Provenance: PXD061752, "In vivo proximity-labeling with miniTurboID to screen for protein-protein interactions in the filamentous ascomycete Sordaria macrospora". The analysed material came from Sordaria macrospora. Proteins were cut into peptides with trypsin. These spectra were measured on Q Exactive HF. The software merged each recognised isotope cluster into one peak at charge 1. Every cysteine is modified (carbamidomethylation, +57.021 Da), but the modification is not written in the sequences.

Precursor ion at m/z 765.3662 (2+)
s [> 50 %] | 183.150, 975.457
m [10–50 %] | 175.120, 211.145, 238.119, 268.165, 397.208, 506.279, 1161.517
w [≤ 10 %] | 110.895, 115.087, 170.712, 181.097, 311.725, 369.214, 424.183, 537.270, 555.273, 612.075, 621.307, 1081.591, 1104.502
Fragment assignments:
mz,ion
175.120,y1
506.279,y4
621.307,y5
975.457,y9
1104.502,y10
1161.517,y11
369.214,b4
555.273,b6
238.119,b3-18
537.270,b6-18
183.150,int PI-28
211.145,int PI
268.165,int PIG
397.208,int PIGE
Assignment: GTPIGEPAADDSLMR
Match confidence: 0.90
Modified residues: none | Error: -0.9 ppm | Explained intensity: 91% | Cleavages seen: 6 of 14 | Precursor neutral mass: 1528.718 Da